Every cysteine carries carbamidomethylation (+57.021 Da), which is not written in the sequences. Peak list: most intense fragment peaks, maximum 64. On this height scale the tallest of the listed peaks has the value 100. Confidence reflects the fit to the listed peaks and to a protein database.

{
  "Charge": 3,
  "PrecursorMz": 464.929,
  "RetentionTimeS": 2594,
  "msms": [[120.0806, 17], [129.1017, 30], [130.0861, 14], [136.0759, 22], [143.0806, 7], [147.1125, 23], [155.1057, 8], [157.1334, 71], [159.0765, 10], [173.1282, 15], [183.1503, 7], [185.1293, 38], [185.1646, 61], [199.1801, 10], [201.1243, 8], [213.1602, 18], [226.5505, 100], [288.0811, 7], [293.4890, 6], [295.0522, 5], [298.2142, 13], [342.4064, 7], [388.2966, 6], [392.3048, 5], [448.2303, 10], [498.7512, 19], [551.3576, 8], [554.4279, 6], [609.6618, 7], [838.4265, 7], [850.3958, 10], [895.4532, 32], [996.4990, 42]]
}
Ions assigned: {"y1-H2O": 129.1017, "y1-NH3": 130.0861, "imm(Y)": 136.0759, "y1": 147.1125, "a2": 157.1334, "internal-TG": 159.0765, "internal-VT-CO": 173.1282, "b2": 185.1293, "internal-LV-CO": 185.1646, "internal-VT": 201.1243, "internal-LV": 213.1602, "internal-GDD": 288.0811, "b3": 298.2142, "y3": 388.2966, "y8²⁺": 448.2303, "y9²⁺": 498.7512, "y4": 551.3576, "y7": 838.4265, "y8": 895.4532, "y9": 996.4990}
Peptide: ALLVTGGDDYKIK
Reliability: confident, 99%
Mods: none; Chemical formula: C63H105N15O20; Monoisotopic mass: 1391.7660 Da; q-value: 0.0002; Observed mass: 1391.765 Da; Order taken from the database: A1-L2, G7-D9, K11-I12

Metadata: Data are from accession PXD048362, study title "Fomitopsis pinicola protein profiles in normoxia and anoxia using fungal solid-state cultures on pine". The specimen is from Fomitopsis pinicola. Proteins run briefly into SDS-PAGE, excised as a single band, trypsin digested; peptides analysed by LC-MS/MS on an Orbitrap (Q-Exactive HF / Exploris 480). The protein sample was treated with trypsin for digestion. Mass spectrometer used: Orbitrap Exploris 480.